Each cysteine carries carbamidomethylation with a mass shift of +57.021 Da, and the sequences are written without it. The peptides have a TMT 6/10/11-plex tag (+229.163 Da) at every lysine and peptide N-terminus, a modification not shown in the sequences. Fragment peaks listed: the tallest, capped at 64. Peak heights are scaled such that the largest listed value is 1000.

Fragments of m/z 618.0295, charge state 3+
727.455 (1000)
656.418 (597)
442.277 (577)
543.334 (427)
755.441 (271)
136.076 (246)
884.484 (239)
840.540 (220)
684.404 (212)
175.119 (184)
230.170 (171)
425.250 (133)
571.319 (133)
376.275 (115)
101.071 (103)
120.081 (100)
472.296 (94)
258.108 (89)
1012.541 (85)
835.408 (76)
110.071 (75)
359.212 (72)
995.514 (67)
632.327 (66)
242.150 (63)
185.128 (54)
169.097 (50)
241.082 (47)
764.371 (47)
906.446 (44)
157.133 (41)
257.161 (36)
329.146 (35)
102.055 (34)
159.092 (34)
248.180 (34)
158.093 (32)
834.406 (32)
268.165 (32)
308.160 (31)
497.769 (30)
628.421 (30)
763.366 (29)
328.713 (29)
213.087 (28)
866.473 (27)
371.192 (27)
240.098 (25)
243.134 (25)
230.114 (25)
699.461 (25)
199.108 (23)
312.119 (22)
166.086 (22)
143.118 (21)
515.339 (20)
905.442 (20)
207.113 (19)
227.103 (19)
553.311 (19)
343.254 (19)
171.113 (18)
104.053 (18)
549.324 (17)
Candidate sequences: {"ELALALQEALEPAVR": "99%"}
Share of listed intensity explained: 82% | Cleavages seen: 12 of 14 | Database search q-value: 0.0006 | Species: Homo sapiens | Precursor neutral mass: 1851.067 Da | Order not fixed by the main ion series: P12-V14
Fragment assignments: 175.119 y1, 442.277 y4, 571.319 y5, 684.404 y6, 755.441 y7, 884.484 y8, 1012.541 y9, 359.212 b1, 472.296 b2, 543.334 b3, 656.418 b4, 727.455 b5, 840.540 b6, 158.093 y1-NH3, 257.161 y2-NH3, 425.250 y4-NH3, 553.311 y5-H2O, 866.473 y8-H2O, 995.514 y9-NH3, 497.769 y9-H2O++, 515.339 a3, 628.421 a4, 699.461 a5, 143.118 internal-AV-CO, 157.133 internal-LA-CO, 169.097 internal-PA, 171.113 internal-AV, 185.128 internal-LA, 199.108 internal-EP-CO, 227.103 internal-EP, 230.114 internal-QE-CO, 240.098 internal-QE-H2O, 242.150 internal-LQ, 243.134 internal-LE, 258.108 internal-QE, 268.165 internal-PAV, 329.146 internal-QEA, 371.192 internal-LQE, 101.071 imm Q, 102.055 imm E, 230.170 intact tag

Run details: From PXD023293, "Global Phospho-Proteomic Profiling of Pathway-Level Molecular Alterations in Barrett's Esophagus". Sample species: Homo sapiens. Conditions of this sample: material: esophageal biopsy; multiplexed: Barrett's esophagus, paired adjacent normal and non-Barrett's control biopsies. Cleavage enzyme: trypsin. Analysis was carried out on Q Exactive HF-X. Note that fragments of known charge are reported as if singly charged.